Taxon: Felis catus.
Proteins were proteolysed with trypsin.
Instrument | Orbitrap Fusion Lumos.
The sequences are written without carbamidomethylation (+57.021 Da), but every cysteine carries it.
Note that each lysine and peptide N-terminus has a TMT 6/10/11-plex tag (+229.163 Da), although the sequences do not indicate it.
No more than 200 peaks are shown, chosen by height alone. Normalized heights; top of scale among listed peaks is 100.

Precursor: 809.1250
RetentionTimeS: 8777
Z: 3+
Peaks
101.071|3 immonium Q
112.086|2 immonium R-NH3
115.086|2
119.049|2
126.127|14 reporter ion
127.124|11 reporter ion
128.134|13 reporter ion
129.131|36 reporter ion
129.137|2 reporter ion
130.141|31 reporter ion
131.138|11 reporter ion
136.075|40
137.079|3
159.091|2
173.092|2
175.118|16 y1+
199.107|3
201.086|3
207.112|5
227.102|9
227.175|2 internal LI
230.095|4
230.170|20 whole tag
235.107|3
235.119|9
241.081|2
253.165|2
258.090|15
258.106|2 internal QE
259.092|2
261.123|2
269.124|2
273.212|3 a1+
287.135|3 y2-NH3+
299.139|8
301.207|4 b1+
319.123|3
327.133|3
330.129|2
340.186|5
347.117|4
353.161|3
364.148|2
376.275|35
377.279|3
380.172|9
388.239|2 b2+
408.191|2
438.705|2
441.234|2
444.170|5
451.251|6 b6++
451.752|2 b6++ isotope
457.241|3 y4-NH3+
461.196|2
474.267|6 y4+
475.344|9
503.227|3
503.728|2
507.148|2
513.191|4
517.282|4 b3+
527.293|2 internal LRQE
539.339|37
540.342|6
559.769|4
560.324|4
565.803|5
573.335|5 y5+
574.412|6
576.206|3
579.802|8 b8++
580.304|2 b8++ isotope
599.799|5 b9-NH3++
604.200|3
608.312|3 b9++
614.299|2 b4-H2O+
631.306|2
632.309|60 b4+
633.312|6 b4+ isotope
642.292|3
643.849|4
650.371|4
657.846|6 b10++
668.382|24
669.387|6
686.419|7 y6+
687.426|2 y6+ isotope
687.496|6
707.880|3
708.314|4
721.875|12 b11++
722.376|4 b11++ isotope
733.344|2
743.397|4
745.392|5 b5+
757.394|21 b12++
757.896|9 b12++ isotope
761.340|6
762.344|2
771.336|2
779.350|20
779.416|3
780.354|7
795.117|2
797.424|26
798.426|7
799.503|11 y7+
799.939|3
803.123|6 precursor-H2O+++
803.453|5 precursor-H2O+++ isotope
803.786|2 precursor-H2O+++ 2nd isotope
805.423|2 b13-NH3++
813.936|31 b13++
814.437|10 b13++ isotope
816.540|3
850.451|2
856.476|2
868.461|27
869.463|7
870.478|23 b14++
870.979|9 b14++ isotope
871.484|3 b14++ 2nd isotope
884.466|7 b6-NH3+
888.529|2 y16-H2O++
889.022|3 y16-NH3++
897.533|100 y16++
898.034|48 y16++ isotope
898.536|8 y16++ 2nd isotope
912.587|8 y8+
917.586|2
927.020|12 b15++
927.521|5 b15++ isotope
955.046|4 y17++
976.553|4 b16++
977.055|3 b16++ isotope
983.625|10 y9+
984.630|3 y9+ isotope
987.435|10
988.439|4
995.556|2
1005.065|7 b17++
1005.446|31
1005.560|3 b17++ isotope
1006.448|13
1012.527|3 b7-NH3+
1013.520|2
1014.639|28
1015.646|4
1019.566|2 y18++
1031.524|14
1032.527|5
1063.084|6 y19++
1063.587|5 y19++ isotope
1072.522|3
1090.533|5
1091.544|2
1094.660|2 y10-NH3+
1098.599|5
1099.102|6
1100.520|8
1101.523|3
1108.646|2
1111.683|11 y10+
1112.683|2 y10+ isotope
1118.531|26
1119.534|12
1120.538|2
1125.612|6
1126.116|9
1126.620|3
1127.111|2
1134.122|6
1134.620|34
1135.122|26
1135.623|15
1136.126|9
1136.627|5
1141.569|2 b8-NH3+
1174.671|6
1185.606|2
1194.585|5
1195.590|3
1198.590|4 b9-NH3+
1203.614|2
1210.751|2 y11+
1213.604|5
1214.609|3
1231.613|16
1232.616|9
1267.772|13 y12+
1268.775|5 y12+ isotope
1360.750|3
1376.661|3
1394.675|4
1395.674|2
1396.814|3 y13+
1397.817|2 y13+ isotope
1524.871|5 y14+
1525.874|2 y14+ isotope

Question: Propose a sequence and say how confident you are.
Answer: ASEDLRQEGVQALILVGLER
Conf.: almost certain, 99%

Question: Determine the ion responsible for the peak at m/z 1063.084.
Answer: What appears at m/z 1063.084 is y19++, namely the last 19 residues (SEDLRQEGVQALILVGLER), charge 2+.